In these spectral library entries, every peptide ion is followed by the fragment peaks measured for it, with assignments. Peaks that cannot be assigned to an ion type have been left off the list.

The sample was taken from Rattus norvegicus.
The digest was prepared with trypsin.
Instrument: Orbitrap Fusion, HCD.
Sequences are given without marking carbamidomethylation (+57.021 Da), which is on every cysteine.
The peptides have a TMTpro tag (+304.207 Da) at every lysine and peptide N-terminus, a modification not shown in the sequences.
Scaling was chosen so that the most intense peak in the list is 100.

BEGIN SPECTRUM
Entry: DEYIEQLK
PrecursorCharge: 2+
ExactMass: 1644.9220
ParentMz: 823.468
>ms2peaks
136.076 (4.4%) "imm. Y"
258.108 (4.6%) "internal-EQ"
305.214 (39.3%) "intact tag"
371.192 (4.5%) "internal-IEQ"
420.241 (58.5%) "b1"
451.320 (100.0%) "y1"
521.288 (10.1%) "a2"
549.283 (50.4%) "b2"
564.404 (40.7%) "y2"
674.452 (3.3%) "y3-H2O"
675.435 (10.9%) "y3-NH3"
684.352 (29.9%) "a3"
692.462 (30.9%) "y3"
712.347 (72.6%) "b3"
797.436 (12.2%) "a4"
803.495 (5.0%) "y4-H2O"
814.462 (3.6%) "p-H2O 2+"
821.505 (35.7%) "y4"
825.431 (39.0%) "b4"
926.479 (5.2%) "a5"
934.589 (17.6%) "y5"
954.474 (48.7%) "b5"
1054.538 (8.6%) "a6"
1082.531 (48.6%) "b6"
1097.652 (5.3%) "y6"
1167.623 (3.8%) "a7"
1195.618 (18.6%) "b7"
1208.688 (3.8%) "y7-H2O"
1226.696 (9.4%) "y7"
END SPECTRUM
ID confidence: 0.99

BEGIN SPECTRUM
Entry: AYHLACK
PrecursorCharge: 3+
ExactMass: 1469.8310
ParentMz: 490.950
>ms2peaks
136.076 (4.1%) "imm. Y"
223.155 (2.3%) "internal-HL-CO"
251.150 (2.7%) "internal-HL"
273.134 (1.8%) "internal-YH-CO"
297.665 (1.3%) "y2-NH3 2+"
301.129 (2.8%) "internal-YH"
305.214 (7.5%) "intact tag"
306.179 (3.1%) "y2 2+"
322.187 (1.3%) "internal-HLA"
338.690 (31.2%) "b3 2+"
348.256 (7.3%) "a1"
376.251 (40.7%) "b1"
395.232 (2.7%) "b4 2+"
414.214 (1.5%) "internal-YHL"
430.751 (1.1%) "b5 2+"
451.320 (14.8%) "y1"
466.769 (1.2%) "y5 2+"
511.319 (14.1%) "a2"
539.314 (100.0%) "b2"
611.350 (17.1%) "y2"
648.378 (8.6%) "a3"
676.373 (16.2%) "b3"
682.387 (21.4%) "y3"
789.456 (1.4%) "b4"
795.471 (4.7%) "y4"
932.530 (1.3%) "y5"
END SPECTRUM
ID confidence: 0.99

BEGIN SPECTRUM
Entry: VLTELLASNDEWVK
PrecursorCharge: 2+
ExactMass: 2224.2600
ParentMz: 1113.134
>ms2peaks
159.092 (9.0%) "imm. W"
231.097 (1.4%) "internal-TE"
305.214 (39.3%) "intact tag"
317.110 (3.0%) "internal-SND"
326.171 (3.4%) "internal-LTE-H2O"
344.182 (3.8%) "internal-LTE"
359.120 (2.8%) "internal-NDE"
376.288 (41.1%) "a1"
388.146 (1.7%) "internal-ASND"
404.283 (100.0%) "b1"
431.156 (1.9%) "internal-DEW"
446.151 (4.0%) "internal-SNDE"
451.320 (96.1%) "y1"
457.266 (3.0%) "internal-LTEL"
489.372 (3.6%) "a2"
517.367 (37.5%) "b2"
545.199 (1.7%) "internal-NDEW"
550.388 (36.7%) "y2"
590.420 (3.4%) "a3"
600.404 (5.3%) "b3-H2O"
618.414 (24.0%) "b3"
719.463 (9.4%) "a4"
729.447 (10.6%) "b4-H2O"
736.468 (30.3%) "y3"
747.457 (65.7%) "b4"
832.546 (8.3%) "a5"
847.501 (6.0%) "y4-H2O"
860.541 (62.8%) "b5"
865.510 (17.2%) "y4"
945.630 (3.4%) "a6"
973.625 (38.6%) "b6"
980.536 (8.2%) "y5"
1044.663 (19.0%) "b7"
1094.579 (5.9%) "y6"
1104.130 (4.9%) "p-H2O 2+"
1131.695 (3.7%) "b8"
1181.612 (17.8%) "y7"
1245.731 (1.7%) "b9"
1252.649 (12.2%) "y8"
1360.765 (9.0%) "b10"
1365.736 (6.5%) "y9"
1478.820 (3.8%) "y10"
1489.806 (6.7%) "b11"
1675.892 (1.8%) "b12"
1708.904 (1.7%) "y12"
END SPECTRUM
ID confidence: 0.99